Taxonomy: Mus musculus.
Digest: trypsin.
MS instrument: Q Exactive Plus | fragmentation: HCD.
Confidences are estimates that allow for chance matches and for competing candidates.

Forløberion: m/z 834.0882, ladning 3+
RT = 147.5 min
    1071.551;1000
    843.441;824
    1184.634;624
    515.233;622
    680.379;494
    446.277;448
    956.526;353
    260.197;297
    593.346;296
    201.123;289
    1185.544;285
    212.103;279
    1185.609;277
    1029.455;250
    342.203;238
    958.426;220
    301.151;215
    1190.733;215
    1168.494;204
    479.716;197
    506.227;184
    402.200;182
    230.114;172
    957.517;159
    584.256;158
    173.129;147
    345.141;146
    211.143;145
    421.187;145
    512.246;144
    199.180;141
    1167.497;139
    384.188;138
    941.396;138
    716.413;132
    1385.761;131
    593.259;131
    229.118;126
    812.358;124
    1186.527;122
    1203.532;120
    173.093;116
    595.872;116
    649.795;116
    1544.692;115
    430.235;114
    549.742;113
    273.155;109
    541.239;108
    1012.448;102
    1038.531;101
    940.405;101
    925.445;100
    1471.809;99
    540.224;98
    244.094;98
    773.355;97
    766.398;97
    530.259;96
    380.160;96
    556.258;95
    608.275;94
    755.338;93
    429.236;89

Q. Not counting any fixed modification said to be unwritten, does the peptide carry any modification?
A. None.

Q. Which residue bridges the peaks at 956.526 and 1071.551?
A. The step is 115.025; aspartate (D) has residue mass 115.027 and matches it.

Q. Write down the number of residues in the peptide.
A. It contains 23 residues.

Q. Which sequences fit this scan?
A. ATGATQQDANASSLLDIYSFWLK, probability 0.99

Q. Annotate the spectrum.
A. {"173.093": "b2", "173.129": "int(SL-28)", "201.123": "int(SL)", "212.103": "b3-18", "229.118": "int(LD)", "230.114": "b3", "244.094": "int(QD)", "260.197": "y2", "273.155": "a4", "301.151": "b4", "342.203": "int(LLD)", "384.188": "b5-18", "402.200": "b5", "421.187": "int(SFW)", "429.236": "int(SLLD)", "446.277": "y3", "512.246": "b6-18", "530.259": "b6", "584.256": "int(YSFW)", "593.346": "y4", "680.379": "y5", "755.338": "b8-18", "843.441": "y6", "940.405": "b10-18", "941.396": "b10-17", "956.526": "y7", "958.426": "b10", "1029.455": "b11", "1071.551": "y8", "1184.634": "y9", "1203.532": "b13"}

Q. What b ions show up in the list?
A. b2, b3, b4, b5, b6, b10, b11 and b13.

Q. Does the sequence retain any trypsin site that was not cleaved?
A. None were missed.

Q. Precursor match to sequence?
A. Taking 834.0833 as the calculated m/z, the error equals +5.8 ppm.